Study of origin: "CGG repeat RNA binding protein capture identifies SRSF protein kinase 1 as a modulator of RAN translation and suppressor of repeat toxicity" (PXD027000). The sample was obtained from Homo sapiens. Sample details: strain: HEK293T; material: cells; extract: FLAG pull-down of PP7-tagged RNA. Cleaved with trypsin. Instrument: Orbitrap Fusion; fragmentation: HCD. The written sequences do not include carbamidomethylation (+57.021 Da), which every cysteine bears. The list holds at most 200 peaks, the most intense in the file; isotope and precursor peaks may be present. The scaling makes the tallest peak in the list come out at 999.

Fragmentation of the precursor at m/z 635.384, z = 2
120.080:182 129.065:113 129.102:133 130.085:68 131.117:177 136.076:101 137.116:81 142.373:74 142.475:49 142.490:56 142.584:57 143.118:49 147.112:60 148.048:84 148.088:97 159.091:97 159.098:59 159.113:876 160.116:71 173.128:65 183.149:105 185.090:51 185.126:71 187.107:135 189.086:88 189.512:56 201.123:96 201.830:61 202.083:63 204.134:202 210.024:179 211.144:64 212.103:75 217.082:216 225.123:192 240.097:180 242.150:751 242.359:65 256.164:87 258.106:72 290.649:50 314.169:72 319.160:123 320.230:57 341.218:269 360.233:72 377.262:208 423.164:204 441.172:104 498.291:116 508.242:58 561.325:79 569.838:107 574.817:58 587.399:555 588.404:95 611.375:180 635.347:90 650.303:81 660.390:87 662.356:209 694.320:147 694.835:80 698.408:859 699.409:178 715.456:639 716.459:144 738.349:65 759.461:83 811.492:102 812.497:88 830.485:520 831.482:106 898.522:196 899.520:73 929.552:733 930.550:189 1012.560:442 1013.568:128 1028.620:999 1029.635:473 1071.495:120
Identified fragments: 377.262 [y3]; 587.399 [y5]; 715.456 [y6]; 830.485 [y7]; 929.552 [y8]; 1028.620 [y9]; 242.150 [b2]; 341.218 [b3]; 360.233 [y3-17]; 569.838 [y10-18^2]; 225.123 [b2-17]; 588.404 [y5 M+1]; 716.459 [y6 M+1]; 831.482 [y7 M+1]; 930.550 [y8 M+1]
Suggested sequence: LQVVDQPLPVR[Label:13C(6)]
Reliability: 99%
Other possibilities: none found
Chemical formula: C51[13C]6H98N16O16
Theoretical neutral mass: 1268.7548 Da
Source protein: Fatty acid synthase (FASN, P49327)
Protein's organism: Homo sapiens